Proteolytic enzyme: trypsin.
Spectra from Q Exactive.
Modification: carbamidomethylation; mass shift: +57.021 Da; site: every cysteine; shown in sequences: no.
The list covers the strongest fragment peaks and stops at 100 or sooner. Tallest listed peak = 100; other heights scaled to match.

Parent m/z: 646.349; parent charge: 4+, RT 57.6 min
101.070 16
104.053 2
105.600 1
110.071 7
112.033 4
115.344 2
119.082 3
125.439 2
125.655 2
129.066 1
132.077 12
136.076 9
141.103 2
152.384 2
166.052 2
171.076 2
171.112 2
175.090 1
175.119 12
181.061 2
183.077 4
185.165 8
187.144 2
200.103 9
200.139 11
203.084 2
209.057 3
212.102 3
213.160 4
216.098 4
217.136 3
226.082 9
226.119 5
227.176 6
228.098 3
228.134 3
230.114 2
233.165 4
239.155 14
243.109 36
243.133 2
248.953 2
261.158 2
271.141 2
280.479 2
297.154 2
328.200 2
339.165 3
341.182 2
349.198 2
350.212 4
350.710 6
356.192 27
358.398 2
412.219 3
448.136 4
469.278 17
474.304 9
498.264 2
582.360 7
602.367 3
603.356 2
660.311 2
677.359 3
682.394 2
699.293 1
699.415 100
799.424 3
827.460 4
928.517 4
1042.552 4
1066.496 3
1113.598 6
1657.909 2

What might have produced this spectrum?
1) NQILIQSGTAMLAQANTQPQSVIR	99%

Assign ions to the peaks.
101.070	Q immonium
104.053	M immonium
175.090	internal AM-CO
175.119	y1
185.165	internal VI-CO
200.103	internal AQ
203.084	internal AM
212.102	internal TQ-H2O
213.160	internal VI
216.098	internal QS
226.082	b2-NH3
226.119	internal QP
227.176	internal IL
230.114	internal TQ
243.109	b2
271.141	internal AQA
328.200	a3
339.165	b3-NH3
350.212	y6++
356.192	b3
412.219	internal PQSV
469.278	b4
474.304	y4
582.360	b5
602.367	y5
682.394	y6-NH3
699.415	y6
928.517	y8
1042.552	y9
1113.598	y10